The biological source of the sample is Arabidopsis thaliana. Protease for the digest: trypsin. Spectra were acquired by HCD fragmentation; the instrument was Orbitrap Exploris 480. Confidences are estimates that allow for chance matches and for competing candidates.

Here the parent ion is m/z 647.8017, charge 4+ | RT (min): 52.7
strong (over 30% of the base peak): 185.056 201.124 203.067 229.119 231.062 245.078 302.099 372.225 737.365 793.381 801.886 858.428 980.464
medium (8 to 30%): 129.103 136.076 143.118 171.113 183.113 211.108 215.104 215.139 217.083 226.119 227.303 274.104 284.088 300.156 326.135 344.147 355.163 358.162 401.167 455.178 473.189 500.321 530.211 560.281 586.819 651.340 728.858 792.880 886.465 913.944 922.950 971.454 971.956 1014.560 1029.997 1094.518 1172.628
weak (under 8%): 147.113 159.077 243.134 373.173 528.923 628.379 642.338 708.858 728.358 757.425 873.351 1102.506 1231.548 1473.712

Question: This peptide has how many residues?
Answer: The peptide is 23 residues long.

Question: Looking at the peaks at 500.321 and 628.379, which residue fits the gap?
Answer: Gap: 128.058 | Match: glutamine (Q) | Residue mass: 128.059

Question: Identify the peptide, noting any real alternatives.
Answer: DDAVEVDELEGDEGTKEEQKPQK (99%)

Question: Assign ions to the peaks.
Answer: {"y1": 147.113, "y3": 372.225, "y4": 500.321, "y5": 628.379, "y6": 757.425, "y7": 886.465, "y8": 1014.560, "y10": 1172.628, "y10²⁺": 586.819, "y11²⁺": 651.340, "y12²⁺": 708.858, "y13": 1473.712, "y13²⁺": 737.365, "y14²⁺": 801.886, "y15²⁺": 858.428, "y16²⁺": 922.950, "y17²⁺": 980.464, "y18²⁺": 1029.997, "y19²⁺": 1094.518, "b2": 231.062, "b3": 302.099, "b4": 401.167, "b5": 530.211, "b8": 873.351, "y1-H2O": 129.103, "y11-H2O²⁺": 642.338, "y13-H2O²⁺": 728.358, "y13-NH3²⁺": 728.858, "y14-H2O²⁺": 792.880, "y16-H2O²⁺": 913.944, "y17-H2O²⁺": 971.454, "y17-NH3²⁺": 971.956, "b3-H2O": 284.088, "a2": 203.067, "a3": 274.104, "a4": 373.173, "internal AV-CO": 143.118, "internal GT": 159.077, "internal AV": 171.113, "internal VE-CO": 201.124, "internal VE-H2O": 211.108, "internal VD": 215.104, "internal EL-CO": 215.139, "internal DE-CO": 217.083, "internal PQ": 226.119, "internal VE": 229.119, "internal EL": 243.134, "internal DE": 245.078, "internal AVE": 300.156, "internal EVD-H2O": 326.135, "internal EVD": 344.147, "internal DEL": 358.162, "internal EVDE": 473.189, "y14-H2O²⁺ iso1": 793.381}

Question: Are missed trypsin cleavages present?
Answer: 1 skipped, after K16.

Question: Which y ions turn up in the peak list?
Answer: y1, y3, y4, y5, y6, y7, y8, y10, y11, y12, y13, y14, y15, y16, y17, y18 and y19.

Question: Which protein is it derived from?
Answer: Phragmoplastin interacting protein 1 (PHIP1, Q9M3B8), residues 91 to 113; the same sequence is also encoded elsewhere (other genes: 3).

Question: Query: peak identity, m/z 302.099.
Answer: mz=302.099; ion=b3; description=the first 3 residues (DDA), charge 1+